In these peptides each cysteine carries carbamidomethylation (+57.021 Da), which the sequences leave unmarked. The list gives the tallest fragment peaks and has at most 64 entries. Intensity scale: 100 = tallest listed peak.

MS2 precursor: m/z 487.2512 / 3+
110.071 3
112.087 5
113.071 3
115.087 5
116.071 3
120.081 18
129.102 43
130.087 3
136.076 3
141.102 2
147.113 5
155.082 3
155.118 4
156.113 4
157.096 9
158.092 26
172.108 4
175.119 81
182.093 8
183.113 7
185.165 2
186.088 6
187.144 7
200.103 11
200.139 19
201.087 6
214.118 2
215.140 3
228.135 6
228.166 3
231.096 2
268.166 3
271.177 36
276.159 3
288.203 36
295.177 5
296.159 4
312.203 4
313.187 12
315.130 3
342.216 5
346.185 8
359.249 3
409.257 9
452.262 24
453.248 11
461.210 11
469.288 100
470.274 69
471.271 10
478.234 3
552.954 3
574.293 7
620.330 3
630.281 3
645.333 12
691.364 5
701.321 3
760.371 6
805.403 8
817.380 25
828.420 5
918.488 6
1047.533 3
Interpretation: NLNAELNASKEEK
Certainty: 90%
Modifications: none
Formula: C60H102N18O24
Error: +0.2 ppm
Intensity explained: 15%
Bond coverage: 8 of 12
From protein: Isoform 3 of Dystonin (DST, Q03001-3)
Location: 1683-1695
Protein's organism: Homo sapiens
Observed mass: 1458.732 Da
Fragment matches: {"129.102": "y1-H2O", "200.139": "a2", "346.185": "y6^2+", "805.403": "y7", "228.135": "b2", "918.488": "y8", "691.364": "y6", "147.113": "y1", "1047.533": "y9", "620.330": "y5", "130.087": "y1-NH3", "276.159": "y2"}

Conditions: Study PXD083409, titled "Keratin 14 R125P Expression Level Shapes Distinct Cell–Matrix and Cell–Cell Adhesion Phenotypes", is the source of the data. Sample origin: Homo sapiens. Sample details: material: integrin adhesion complexes from keratinocytes; time: 72 h culture; extract: DTBP-crosslinked integrin adhesion complex isolation, in-gel trypsin digestion. Enzymatic digestion was performed using trypsin. Instrument of acquisition: Q Exactive HF.